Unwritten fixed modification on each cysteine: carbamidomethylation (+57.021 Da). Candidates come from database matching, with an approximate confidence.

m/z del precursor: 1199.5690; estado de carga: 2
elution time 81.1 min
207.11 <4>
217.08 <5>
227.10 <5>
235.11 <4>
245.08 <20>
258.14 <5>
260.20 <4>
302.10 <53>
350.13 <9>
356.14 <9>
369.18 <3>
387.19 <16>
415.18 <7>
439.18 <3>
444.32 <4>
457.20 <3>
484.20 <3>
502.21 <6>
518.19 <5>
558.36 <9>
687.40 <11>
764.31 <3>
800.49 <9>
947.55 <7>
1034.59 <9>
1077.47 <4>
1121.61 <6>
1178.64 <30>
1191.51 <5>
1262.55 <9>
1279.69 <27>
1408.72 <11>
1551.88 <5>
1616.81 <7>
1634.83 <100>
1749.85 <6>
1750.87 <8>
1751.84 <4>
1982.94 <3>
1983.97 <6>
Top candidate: DEGISFDPEETGSSFLENALIK
P(correct): 0.99
Modifications: none
Calculated monoisotopic mass: 2397.1224 Da
Precursor error: +0.5 ppm
Explained intensity: 89%
Protein match: dITP/XTP pyrophosphatase (rdgB, A0A0B7GS41)
Neutral mass: 2397.123 Da
Peak identities: [(207.11, "int. SF-CO"), (217.08, "a2"), (227.10, "int. PE"), (235.11, "int. SF"), (245.08, "b2"), (258.14, "int. GIS"), (260.20, "y2"), (302.10, "b3"), (350.13, "int. SFD"), (356.14, "int. PEE"), (387.19, "a4"), (415.18, "b4"), (444.32, "y4"), (457.20, "int. PEET"), (484.20, "b5-H2O"), (502.21, "b5"), (558.36, "y5"), (687.40, "y6"), (764.31, "b7"), (800.49, "y7"), (947.55, "y8"), (1034.59, "y9"), (1121.61, "y10"), (1178.64, "y11"), (1279.69, "y12"), (1408.72, "y13"), (1616.81, "y15-H2O"), (1634.83, "y15"), (1749.85, "y16"), (1983.97, "y18")]

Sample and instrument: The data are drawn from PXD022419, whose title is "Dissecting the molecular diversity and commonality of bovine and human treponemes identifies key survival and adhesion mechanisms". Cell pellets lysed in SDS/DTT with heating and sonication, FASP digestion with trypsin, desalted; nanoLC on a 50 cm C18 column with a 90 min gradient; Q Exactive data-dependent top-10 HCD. The digesting enzyme was trypsin. MS/MS acquired on Q Exactive.